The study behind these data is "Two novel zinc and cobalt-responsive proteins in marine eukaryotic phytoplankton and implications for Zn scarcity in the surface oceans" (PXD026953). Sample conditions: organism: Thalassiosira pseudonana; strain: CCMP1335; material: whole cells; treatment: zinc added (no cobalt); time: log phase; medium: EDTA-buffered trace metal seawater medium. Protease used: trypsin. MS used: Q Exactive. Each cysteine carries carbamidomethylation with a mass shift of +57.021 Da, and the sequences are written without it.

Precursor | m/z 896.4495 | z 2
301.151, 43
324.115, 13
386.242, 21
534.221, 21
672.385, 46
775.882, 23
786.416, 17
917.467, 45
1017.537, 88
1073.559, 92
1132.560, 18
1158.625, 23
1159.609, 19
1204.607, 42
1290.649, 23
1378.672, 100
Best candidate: SGVGISSMGVMNPGLVMR
Certainty: 0.90
Also possible: -
PTMs: none | Calculated mass: 1790.8841 Da | Backbone bonds with an ion: 7 of 17 | Neutral mass: 1790.884 Da | Order not fixed by the main ion series: S1-G4, G9-V10, P13-R18
Explained peaks: 301.15 b4+ | 672.39 y6+ | 786.42 y7+ | 917.47 y8+ | 1073.56 y10+ | 1204.61 y11+ | 1378.67 y13+